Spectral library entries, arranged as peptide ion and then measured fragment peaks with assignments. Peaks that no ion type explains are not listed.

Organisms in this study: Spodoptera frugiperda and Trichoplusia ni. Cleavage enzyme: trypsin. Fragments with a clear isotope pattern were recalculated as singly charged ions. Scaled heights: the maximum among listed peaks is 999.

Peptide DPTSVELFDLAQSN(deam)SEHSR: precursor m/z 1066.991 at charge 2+
- 110.072:92 immonium H
- 120.081:108 immonium F
- 171.113:50 int PT-CO
- 175.119:169 y(1)
- 185.092:95 a(2)
- 187.108:67 int SV
- 199.108:110 int PT
- 213.087:118 b(2)
- 229.118:92 int VE
- 243.134:81 int EL
- 262.151:119 y(2)
- 286.140:50 a(3)
- 296.124:119 b(3)-H2O
- 314.134:184 b(3)
- 316.150:59 int SVE
- 342.203:54 int VEL
- 383.156:404 b(4)-H2O
- 385.210:64 int PTSV
- 399.212:140 y(3)
- 401.167:92 b(4)
- 472.244:63 a(5)
- 482.225:302 b(5)-H2O
- 500.236:79 b(5)
- 514.254:79 int PTSVE
- 528.252:50 y(4)
- 615.284:999 y(5)
- 629.279:335 b(6)
- 712.298:80 y(6)-H2O
- 724.352:59 b(7)-H2O
- 730.310:232 y(6)
- 742.363:145 b(7)
- 817.344:232 y(7)
- 889.432:88 b(8)
- 928.379:72 y(8)-NH3
- 945.401:199 y(8)
- 1016.440:365 y(9)
- 1129.525:376 y(10)
- 1244.550:331 y(11)
- 1391.622:489 y(12)
- 1504.711:264 y(13)
- 1615.742:98 y(14)-H2O
- 1633.746:284 y(14)
Estimated probability: 0.99

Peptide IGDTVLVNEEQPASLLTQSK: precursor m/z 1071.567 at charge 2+
- 129.103:80 y(1)-H2O
- 147.113:96 y(1)
- 173.129:121 int TV-CO
- 183.113:202 int TV-H2O
- 185.165:87 int VL-CO
- 199.181:136 int LL-CO
- 201.124:329 int TV
- 213.160:148 int VL
- 215.139:109 int LT
- 227.175:91 int LL
- 234.145:147 y(2)
- 244.093:77 int NE
- 256.093:112 int GDT-H2O
- 274.100:118 int GDT
- 286.140:195 b(3)
- 296.197:999 int TVL-H2O
- 298.140:103 int DTV-H2O
- 314.207:339 int TVL
- 316.149:67 int DTV
- 345.176:119 y(3)-NH3
- 355.162:266 int EQP
- 362.204:82 y(3)
- 369.177:180 b(4)-H2O
- 373.172:246 int GDTV
- 387.188:134 b(4)
- 458.263:164 a(5)
- 463.251:350 y(4)
- 468.246:261 b(5)-H2O
- 486.257:359 b(5)
- 576.336:225 y(5)
- 581.333:87 b(6)-H2O
- 599.340:88 b(6)
- 689.419:112 y(6)
- 776.451:166 y(7)
- 926.528:83 y(9)-H2O
- 944.541:682 y(9)
- 1055.576:120 y(10)-NH3
- 1201.644:115 y(11)
- 1330.689:91 y(12)
- 1427.708:85 y(13)-NH3
- 1444.728:302 y(13)
- 1543.797:149 y(14)
- 1656.875:88 y(15)
Estimated probability: 0.99